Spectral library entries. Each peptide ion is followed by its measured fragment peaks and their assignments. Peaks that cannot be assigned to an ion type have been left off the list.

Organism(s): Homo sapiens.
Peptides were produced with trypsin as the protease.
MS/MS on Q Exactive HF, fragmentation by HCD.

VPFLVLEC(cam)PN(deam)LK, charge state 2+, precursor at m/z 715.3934
1086.586 = 21% y(9)
973.509 = 34% y(8)
874.435 = 45% y(7)
472.279 = 31% y(4)
457.283 = 41% b(4)
358.212 = 50% int(PFL)
344.199 = 29% b(3)
260.197 = 51% y(2)
197.129 = 34% b(2)
169.134 = 42% a(2)
147.113 = 44% y(1)
130.086 = 23% y(1)-NH3
129.102 = 100% y(1)-H2O
120.081 = 78% immonium F
Confidence in the match: secure

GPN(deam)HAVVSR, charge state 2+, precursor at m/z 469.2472
783.411 = 47% y(7)
668.385 = 36% y(6)
531.324 = 100% y(5)
478.204 = 9% b(5)
460.290 = 30% y(4)
460.237 = 22% precursor-H2O^2
450.211 = 5% a(5)
440.735 = 22% y(8)^2
431.729 = 10% y(8)-H2O^2
407.166 = 12% b(4)
392.211 = 14% y(7)^2
389.158 = 5% b(4)-H2O
383.202 = 11% y(7)-H2O^2
379.170 = 9% a(4)
361.218 = 20% y(3)
334.695 = 54% y(6)^2
270.108 = 6% b(3)
262.150 = 11% y(2)
253.094 = 6% int(N(deam)H)
252.098 = 6% b(3)-H2O
245.124 = 6% y(2)-NH3
225.097 = 9% int(N(deam)H-CO)
213.087 = 5% int(PN(deam))
209.103 = 6% int(HA)
175.119 = 15% y(1)
158.093 = 4% y(1)-NH3
155.081 = 13% b(2)
127.087 = 33% a(2)
Confidence in the match: secure